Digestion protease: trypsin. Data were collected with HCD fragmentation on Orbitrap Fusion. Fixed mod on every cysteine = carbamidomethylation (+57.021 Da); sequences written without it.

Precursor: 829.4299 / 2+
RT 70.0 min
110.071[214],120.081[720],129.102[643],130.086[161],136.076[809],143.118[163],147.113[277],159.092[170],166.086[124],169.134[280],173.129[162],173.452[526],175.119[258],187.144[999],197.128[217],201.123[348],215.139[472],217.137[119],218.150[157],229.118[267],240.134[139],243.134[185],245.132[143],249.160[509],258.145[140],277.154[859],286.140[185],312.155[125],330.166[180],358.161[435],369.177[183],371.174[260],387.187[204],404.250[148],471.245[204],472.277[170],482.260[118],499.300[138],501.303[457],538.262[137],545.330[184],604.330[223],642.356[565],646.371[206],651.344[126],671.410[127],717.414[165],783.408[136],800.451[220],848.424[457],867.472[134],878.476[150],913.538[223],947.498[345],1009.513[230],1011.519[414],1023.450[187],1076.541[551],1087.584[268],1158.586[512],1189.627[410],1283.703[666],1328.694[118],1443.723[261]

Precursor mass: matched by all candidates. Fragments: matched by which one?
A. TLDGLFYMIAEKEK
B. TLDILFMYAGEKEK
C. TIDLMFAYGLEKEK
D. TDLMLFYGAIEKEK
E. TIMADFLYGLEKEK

A, i.e. TLDGLFYMIAEKEK.

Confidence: secure, 99%
Fragment matches:
120.081,immonium F
129.102,y1-H2O
130.086,y1-NH3
136.076,immonium Y
147.113,y1
187.144,a2
197.128,b2-H2O
215.139,b2
258.145,y2-H2O
286.140,internal LDG
312.155,b3-H2O
330.166,b3
369.177,b4-H2O
387.187,b4
404.250,y3
482.260,b5-H2O
604.330,y5
717.414,y6
1011.519,y8
1158.586,y9
1328.694,y11
1443.723,y12
Another precursor seems to contribute: EGFTSQMNLIDTFR (2+), giving y1 175.119, y4 538.262, y5 651.344, y7 878.476, y8 1009.513